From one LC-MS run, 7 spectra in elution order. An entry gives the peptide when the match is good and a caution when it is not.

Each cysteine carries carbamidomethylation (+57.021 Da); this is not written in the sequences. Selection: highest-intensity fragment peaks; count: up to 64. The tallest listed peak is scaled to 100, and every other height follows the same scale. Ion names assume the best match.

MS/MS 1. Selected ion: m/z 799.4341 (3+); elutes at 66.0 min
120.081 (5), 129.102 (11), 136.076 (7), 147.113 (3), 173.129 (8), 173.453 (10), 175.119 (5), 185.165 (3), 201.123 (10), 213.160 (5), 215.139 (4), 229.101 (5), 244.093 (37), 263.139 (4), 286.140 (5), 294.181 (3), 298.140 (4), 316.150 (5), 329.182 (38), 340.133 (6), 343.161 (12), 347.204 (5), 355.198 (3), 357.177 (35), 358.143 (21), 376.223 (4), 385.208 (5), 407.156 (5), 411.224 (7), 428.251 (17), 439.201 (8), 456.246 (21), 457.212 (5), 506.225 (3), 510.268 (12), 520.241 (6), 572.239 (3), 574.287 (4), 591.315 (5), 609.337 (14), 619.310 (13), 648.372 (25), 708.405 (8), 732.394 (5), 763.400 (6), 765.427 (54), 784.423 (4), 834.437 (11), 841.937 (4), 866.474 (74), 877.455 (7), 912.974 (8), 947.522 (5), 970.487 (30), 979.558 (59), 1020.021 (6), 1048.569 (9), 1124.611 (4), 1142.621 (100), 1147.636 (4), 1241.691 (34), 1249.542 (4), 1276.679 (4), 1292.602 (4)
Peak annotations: -
First choice: none found

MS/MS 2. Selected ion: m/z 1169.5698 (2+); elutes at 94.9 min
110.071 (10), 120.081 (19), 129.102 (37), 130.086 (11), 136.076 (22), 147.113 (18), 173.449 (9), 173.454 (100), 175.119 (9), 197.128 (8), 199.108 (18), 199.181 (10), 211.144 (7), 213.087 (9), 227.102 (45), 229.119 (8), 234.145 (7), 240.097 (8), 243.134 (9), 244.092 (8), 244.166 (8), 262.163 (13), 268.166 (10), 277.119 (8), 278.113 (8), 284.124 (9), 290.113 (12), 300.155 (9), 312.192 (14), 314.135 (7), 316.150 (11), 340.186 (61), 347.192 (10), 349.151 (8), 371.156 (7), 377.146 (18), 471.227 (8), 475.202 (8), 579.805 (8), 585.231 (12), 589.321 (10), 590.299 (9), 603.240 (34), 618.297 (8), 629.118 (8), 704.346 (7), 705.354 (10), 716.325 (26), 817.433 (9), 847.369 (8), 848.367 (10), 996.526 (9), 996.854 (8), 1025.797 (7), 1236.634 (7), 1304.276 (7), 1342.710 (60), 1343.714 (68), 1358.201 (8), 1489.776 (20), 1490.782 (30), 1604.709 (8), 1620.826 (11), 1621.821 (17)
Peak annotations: -
First choice: none found

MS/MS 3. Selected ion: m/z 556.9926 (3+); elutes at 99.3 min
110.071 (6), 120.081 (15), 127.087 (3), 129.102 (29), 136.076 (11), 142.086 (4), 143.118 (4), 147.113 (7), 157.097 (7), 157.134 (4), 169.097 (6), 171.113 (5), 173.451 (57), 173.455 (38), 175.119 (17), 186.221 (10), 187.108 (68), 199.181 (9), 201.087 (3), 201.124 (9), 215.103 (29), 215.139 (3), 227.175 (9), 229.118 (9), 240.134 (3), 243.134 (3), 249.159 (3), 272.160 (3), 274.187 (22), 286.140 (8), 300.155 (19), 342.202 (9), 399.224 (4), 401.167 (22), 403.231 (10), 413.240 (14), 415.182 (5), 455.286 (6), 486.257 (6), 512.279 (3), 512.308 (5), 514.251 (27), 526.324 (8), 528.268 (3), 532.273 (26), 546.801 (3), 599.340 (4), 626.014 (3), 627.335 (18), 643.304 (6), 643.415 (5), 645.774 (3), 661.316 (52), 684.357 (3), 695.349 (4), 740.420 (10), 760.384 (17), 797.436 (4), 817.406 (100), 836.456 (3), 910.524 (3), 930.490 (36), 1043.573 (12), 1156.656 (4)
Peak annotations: -
First choice: not identified

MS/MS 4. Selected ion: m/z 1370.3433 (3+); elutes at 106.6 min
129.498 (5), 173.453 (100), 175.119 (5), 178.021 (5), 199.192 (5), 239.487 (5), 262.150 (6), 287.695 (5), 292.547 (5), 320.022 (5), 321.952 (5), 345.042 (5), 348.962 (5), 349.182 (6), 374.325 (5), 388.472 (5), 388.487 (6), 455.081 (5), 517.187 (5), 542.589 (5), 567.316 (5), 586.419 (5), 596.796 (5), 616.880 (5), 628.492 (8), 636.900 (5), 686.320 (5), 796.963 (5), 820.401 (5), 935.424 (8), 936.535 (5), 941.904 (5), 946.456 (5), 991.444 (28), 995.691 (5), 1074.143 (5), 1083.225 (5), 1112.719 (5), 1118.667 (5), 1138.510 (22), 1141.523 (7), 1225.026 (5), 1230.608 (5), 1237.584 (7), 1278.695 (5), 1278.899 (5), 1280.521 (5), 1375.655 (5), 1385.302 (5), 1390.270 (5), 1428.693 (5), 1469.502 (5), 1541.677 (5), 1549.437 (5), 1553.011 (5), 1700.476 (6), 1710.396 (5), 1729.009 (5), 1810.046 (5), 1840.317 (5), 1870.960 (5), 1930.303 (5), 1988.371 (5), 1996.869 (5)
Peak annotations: -
First choice: not identified

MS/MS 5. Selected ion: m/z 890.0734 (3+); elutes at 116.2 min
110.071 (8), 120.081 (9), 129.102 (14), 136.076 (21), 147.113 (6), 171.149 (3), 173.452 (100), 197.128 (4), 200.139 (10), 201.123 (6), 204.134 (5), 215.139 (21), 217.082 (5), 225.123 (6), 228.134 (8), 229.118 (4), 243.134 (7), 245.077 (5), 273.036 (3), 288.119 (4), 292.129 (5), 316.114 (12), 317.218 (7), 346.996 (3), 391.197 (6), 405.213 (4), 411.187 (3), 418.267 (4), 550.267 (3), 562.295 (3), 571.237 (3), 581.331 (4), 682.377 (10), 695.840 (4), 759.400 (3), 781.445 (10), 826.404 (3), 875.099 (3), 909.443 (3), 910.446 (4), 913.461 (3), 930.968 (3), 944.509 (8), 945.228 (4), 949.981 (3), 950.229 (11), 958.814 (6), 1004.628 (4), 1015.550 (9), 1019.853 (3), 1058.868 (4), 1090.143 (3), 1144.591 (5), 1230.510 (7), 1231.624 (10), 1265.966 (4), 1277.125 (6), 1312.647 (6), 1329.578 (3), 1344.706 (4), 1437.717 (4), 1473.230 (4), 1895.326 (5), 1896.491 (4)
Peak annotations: -
First choice: no confident match

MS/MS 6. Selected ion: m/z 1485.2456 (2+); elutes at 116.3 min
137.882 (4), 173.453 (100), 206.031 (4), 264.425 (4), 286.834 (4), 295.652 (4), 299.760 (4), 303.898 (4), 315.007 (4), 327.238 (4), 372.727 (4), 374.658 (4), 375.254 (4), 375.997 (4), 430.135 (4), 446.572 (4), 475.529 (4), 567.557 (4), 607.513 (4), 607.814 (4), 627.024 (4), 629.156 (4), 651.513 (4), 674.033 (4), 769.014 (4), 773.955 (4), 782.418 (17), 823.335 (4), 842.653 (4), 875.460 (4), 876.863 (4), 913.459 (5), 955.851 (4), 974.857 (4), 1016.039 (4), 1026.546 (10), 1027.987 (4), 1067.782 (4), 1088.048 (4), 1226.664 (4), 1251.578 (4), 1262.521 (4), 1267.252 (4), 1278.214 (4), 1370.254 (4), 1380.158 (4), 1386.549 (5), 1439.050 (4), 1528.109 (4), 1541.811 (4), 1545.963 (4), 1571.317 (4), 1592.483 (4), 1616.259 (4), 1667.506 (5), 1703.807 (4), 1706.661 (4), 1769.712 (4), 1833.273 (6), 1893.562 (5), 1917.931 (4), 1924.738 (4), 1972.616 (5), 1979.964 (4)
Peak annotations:
| m/z | ion |
|---|---|
| 782.42 | y6+ |
| 913.46 | y7+ |
| 1026.55 | y8+ |
| 1226.66 | y10+ |
| 1541.81 | y13+ |
First choice: ATDQFGNLAYSFIDTVTVLMPYYAIR
Reliability: weak, 60%

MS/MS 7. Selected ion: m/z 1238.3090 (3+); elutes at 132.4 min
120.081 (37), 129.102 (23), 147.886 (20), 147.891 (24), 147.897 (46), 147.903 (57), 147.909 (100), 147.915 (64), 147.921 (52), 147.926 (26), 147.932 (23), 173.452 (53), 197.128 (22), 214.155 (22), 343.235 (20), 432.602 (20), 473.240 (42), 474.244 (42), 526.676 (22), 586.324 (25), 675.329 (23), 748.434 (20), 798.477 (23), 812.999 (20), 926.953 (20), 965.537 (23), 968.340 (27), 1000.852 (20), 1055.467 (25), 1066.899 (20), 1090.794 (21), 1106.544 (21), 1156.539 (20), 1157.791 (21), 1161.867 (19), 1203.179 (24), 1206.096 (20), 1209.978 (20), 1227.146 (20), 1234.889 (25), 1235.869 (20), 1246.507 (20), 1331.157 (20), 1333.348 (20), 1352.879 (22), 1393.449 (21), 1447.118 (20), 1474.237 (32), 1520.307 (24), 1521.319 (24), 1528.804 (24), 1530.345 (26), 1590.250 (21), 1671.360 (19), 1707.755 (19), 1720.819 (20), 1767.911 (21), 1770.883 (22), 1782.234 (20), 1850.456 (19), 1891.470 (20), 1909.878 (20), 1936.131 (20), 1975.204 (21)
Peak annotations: -
First choice: no confident match

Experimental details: Species listed for the study: Sulfurospirillum multivorans and Sulfurospirillum cavolei NBRC 109482. Sample details: material: cells; extract: crude extract, short SDS gel cleanup. The digestion used trypsin. MS2 spectra: HCD, acquired on Orbitrap Fusion.